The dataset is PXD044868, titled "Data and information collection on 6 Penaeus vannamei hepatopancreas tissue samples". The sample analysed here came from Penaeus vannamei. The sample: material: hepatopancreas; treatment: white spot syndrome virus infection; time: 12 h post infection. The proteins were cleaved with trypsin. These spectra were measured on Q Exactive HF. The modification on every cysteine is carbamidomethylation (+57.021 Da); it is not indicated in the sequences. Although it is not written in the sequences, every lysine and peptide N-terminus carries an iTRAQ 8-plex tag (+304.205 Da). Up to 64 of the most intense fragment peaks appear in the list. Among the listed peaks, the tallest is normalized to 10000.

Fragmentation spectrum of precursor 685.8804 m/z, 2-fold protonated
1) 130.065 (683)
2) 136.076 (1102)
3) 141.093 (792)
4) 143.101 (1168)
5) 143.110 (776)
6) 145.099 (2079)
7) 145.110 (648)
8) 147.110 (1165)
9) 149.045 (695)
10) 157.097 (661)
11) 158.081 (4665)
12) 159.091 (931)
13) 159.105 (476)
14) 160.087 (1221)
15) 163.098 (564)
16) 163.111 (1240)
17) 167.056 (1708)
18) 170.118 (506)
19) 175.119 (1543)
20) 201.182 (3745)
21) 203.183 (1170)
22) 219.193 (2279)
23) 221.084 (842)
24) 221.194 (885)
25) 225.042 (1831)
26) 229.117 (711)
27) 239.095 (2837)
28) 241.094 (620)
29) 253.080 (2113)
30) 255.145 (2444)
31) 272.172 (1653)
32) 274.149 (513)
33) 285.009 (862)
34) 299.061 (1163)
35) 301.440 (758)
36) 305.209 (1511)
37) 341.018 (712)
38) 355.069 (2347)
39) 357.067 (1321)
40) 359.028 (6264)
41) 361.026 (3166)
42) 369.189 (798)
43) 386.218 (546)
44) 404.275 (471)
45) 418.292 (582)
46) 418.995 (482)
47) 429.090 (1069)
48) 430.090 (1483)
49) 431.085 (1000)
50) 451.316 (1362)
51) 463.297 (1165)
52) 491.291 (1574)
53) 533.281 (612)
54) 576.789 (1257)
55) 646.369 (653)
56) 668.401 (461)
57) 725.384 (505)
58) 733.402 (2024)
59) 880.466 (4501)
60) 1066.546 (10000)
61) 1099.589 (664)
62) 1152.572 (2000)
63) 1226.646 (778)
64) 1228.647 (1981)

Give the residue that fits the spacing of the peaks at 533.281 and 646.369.
Gap: 113.088 | Match: leucine or isoleucine (L/I) | Residue mass: 113.084

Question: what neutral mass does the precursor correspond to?
Applying (m/z − 1.00728) × 2 yields 1369.746 Da.

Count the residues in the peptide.
Its length is 8 residues.

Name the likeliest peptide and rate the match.
WFSLFNPR
Chance of being right: 99%
Could also be: nothing close

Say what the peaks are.
y1 at 175.119; y2 at 272.172; y3 at 386.218; y4 at 533.281; y5 at 646.369; y6 at 733.402; y7 at 880.466; b1 at 491.291; b3 at 725.384; b6 at 1099.589; y2-NH3 at 255.145; y3-NH3 at 369.189; a1 at 463.297; imm. W at 159.091